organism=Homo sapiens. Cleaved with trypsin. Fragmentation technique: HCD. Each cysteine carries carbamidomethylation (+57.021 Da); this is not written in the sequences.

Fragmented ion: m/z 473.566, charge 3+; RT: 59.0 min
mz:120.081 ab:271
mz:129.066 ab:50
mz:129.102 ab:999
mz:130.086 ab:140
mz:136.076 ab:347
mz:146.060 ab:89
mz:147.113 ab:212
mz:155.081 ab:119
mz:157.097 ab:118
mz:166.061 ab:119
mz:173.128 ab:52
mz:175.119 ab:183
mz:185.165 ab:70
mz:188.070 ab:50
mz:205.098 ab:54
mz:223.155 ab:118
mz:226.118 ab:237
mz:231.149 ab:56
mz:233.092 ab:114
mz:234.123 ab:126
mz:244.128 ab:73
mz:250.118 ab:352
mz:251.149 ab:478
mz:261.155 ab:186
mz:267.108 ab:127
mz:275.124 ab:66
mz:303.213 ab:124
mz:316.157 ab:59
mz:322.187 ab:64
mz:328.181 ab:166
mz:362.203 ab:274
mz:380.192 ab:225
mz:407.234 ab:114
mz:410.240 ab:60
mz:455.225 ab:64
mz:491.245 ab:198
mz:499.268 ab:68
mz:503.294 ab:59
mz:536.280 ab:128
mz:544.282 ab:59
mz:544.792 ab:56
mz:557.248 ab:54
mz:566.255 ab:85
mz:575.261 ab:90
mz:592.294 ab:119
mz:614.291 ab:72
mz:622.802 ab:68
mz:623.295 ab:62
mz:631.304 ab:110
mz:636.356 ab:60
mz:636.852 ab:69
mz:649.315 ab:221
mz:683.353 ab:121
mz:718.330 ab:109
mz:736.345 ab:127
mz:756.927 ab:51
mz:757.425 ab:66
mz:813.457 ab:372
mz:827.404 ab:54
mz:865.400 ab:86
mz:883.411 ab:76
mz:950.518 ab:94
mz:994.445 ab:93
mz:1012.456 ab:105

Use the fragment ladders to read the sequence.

Precursor m/z 473.566, charge 3+, neutral mass 1417.676 Da.

y series, C-terminal end first, starting from the mass of water plus a proton (19.018):
y1 147.113: +128.095 = K
y2 261.155: +114.042 = N
y3 362.203: +101.048 = T
y4 491.245: +129.042 = E
y5 592.294: +101.049 = T
y6 649.315: +57.021 = G
y7 736.345: +87.030 = S
y8 883.411: +147.066 = F
y9 1012.456: +129.045 = tentatively E
The gap from the last y ion to the whole peptide (MH+) is 406.23, which corresponds to residues left unassigned

In the b series, reading runs from the N-terminus and begins at a proton (1.007):
b(n) 157.097: +156.090 = perhaps R, or G + V (order unknown)
b(n) 407.234: +250.137 = perhaps H + L/I (order unknown)
b(n) 536.280: +129.046 = tentatively E
b(n) 683.353: +147.073 = F
b(n) 827.404: +144.051 = perhaps G + S (order unknown)

Sequence with mass gaps: <gap 156.090><gap 250.137><gap 129.046>FSGTETNK.

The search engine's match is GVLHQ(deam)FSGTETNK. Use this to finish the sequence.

GV weighs 156.090, for the gap of 156.090.
LH weighs 250.143, for the gap of 250.137.
Q(deam) weighs 129.043, for the gap of 129.046.
Peptide mass: 1417.684 Da (calculated).

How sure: very high, 99%
Fragment ions: 147.113 = y1; 261.155 = y2; 362.203 = y3; 491.245 = y4; 592.294 = y5; 649.315 = y6; 736.345 = y7; 883.411 = y8; 1012.456 = y9; 575.261 = y10^2; 157.097 = b2; 407.234 = b4; 536.280 = b5; 683.353 = b6; 827.404 = b8; 130.086 = y1-NH3; 244.128 = y2-NH3; 631.304 = y6-H2O; 316.157 = y6-H2O^2; 718.330 = y7-H2O; 865.400 = y8-H2O; 994.445 = y9-H2O; 566.255 = y10-H2O^2; 622.802 = y11-H2O^2; 623.295 = y11-NH3^2; 129.102 = a2; 223.155 = int LH-CO; 251.149 = int LH; 267.108 = int HQ(deam); 380.192 = int LHQ(deam); 120.081 = imm. F